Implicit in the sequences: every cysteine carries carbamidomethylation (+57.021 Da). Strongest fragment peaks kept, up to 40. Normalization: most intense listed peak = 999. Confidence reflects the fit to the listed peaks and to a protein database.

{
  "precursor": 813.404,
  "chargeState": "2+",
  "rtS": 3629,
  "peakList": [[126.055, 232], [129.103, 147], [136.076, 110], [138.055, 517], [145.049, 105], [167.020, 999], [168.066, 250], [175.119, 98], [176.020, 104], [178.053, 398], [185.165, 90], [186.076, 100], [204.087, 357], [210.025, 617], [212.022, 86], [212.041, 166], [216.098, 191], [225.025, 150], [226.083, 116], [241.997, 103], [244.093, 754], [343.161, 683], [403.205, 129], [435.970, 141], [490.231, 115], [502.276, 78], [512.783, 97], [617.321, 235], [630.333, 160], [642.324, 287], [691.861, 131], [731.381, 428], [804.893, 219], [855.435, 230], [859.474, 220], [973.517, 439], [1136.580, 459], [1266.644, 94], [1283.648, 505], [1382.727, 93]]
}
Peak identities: 175.119 (y1), 403.205 (y3), 502.276 (y4), 630.333 (y5), 731.381 (y6), 859.474 (y7), 973.517 (y8), 1136.580 (y9), 1283.648 (y10), 642.324 (y10++), 1382.727 (y11), 691.861 (y11++), 244.093 (b2), 343.161 (b3), 490.231 (b4), 226.083 (b2-H2O), 216.098 (a2), 804.893 (prec-NH3++), 136.076 (Imm-Y)
Call: NEVFYNKTQVNNR - 0.99
Formula: C70H108N22O23; Bond coverage: 10 of 12; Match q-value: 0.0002; Stretches of unproven order: N1-E2

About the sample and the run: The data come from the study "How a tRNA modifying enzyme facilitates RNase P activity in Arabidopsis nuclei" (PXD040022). This sample is of Nicotiana benthamiana origin. The study examines protein partners of Arabidopsis nuclear RNase P and RNase Z, focusing on the tRNA methyltransferase TRM1A. Tagged Arabidopsis TRM1A (CFP-HA) was transiently expressed in Nicotiana benthamiana leaves, alone or together with FLAG-tagged nuclear RNase Z (TRZ3), and co-purifying proteins were identified by immunoprecipitation and mass spectrometry in triplicate. Experimental condition: material: leaves; extract: immunoprecipitation. Proteins were digested with trypsin. The spectra were recorded on Q Exactive.